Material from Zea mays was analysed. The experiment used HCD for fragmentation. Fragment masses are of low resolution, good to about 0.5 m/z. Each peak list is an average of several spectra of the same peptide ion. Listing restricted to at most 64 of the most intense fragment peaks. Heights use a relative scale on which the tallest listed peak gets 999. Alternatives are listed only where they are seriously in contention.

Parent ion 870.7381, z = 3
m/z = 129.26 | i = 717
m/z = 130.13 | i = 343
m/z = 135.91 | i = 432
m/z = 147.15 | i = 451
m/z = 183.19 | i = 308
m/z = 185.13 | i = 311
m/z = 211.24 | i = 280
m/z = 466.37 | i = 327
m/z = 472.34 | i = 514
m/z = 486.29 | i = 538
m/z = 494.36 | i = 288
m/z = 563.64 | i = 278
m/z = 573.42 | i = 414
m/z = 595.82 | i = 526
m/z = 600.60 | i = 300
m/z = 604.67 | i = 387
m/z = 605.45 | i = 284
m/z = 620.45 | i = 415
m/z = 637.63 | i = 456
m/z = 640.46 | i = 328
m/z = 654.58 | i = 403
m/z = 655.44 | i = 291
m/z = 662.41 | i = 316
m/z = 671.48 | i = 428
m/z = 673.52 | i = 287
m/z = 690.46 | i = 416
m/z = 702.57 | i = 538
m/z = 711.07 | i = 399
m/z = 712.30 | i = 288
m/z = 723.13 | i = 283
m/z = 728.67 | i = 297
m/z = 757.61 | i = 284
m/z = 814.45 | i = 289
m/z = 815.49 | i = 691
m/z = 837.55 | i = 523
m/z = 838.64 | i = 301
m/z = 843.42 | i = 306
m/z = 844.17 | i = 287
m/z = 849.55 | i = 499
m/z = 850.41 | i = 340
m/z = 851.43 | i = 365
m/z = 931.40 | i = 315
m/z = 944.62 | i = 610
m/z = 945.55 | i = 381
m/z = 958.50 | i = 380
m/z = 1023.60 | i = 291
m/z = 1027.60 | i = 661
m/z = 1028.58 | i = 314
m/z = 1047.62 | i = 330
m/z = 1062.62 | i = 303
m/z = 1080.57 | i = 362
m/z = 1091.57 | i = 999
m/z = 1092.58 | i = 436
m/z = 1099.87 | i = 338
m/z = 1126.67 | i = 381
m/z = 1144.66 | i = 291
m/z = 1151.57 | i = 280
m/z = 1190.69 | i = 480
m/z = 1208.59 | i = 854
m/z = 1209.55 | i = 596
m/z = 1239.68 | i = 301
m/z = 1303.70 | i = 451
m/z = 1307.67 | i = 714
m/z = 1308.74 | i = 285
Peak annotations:
y1+ 147.15
y4+ 486.29
y10++ or b12-H2O++ 595.82
b13++ 654.58
b6+ 690.46
b14++ 711.07
y20+++ 723.13
y7+ 815.49
b7+ 837.55
b7+ isotope 838.64
y8+ 944.62
y8+ isotope 945.55
b9+ 1023.60
b10+ 1080.57
y9+ 1091.57
y9+ isotope 1092.58
b11+ 1151.57
y10+ 1190.69
b12+ 1208.59
b12+ isotope 1209.55
y11+ 1303.70
b13+ 1307.67
b13+ isotope 1308.74
Leading candidate: DRDGFVM[Oxidation]GEGAGVLVM[Oxidation]ESLEHAMK (0.99)
PTMs: oxidation on M7 and oxidation on M16
Calculated monoisotopic mass: 2609.1924 Da
Intensity explained: 43%
Residues the ladder does not order: D1-G4, F5-V6, G8-E9, S18-E20, H21-M23